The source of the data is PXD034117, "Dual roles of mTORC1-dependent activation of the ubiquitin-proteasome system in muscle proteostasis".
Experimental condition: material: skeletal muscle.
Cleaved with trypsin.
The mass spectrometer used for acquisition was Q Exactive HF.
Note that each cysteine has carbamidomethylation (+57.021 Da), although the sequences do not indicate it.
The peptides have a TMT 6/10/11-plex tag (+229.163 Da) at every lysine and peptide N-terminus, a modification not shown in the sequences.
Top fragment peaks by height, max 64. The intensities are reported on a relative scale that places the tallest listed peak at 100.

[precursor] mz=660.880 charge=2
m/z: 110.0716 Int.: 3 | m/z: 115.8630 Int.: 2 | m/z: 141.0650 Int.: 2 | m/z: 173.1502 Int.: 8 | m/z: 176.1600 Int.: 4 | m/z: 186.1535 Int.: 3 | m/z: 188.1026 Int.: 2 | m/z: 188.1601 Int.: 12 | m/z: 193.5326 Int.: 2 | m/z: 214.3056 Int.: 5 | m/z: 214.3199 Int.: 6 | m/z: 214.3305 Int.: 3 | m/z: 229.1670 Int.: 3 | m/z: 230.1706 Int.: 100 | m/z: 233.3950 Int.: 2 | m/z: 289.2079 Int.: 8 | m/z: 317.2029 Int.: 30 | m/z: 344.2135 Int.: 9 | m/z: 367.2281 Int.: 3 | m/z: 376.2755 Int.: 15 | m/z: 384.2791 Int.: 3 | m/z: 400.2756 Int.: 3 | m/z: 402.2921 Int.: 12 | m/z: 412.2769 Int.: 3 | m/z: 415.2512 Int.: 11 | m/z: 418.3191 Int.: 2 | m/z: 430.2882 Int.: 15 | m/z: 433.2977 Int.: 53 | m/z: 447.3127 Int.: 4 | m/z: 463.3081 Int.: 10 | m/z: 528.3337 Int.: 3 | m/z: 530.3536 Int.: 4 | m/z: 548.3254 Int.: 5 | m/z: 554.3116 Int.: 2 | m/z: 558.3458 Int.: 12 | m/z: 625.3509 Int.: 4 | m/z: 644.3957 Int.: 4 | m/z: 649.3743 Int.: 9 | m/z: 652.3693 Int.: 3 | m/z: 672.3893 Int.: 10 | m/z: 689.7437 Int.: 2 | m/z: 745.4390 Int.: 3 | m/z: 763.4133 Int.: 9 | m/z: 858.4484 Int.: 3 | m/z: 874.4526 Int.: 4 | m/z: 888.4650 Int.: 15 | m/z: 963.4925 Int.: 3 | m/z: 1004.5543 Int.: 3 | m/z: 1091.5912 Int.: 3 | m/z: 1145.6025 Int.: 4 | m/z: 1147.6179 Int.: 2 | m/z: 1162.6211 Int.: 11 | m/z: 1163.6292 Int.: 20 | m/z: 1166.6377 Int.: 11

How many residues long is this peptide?
Peptide length = 8 residues.

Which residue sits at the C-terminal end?
Lysine (K).

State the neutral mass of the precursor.
1319.745 Da = 2 × (m/z − 1.00728).

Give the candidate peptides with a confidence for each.
- SLQNTDGK, confident, 99%

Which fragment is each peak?
230.1706 tag ion, 289.2079 a1, 317.2029 b1, 376.2755 y1, 402.2921 a2, 412.2769 b2-H2O, 430.2882 b2, 433.2977 y2, 530.3536 a3, 548.3254 y3, 558.3458 b3, 644.3957 a4, 649.3743 y4, 652.3693 precursor-NH3++, 672.3893 b4, 763.4133 y5, 874.4526 y6-NH3, 888.4650 b6, 1004.5543 y7

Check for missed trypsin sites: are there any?
There are none.

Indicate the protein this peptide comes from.
BAG family molecular chaperone regulator 2 (Bag2, Q91YN9), residues 201 to 208.

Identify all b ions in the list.
b1, b2, b3, b4 and b6.

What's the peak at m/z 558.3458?
The ion at m/z 558.3458 is b3, corresponding to the first 3 residues (SLQ), charge 1+.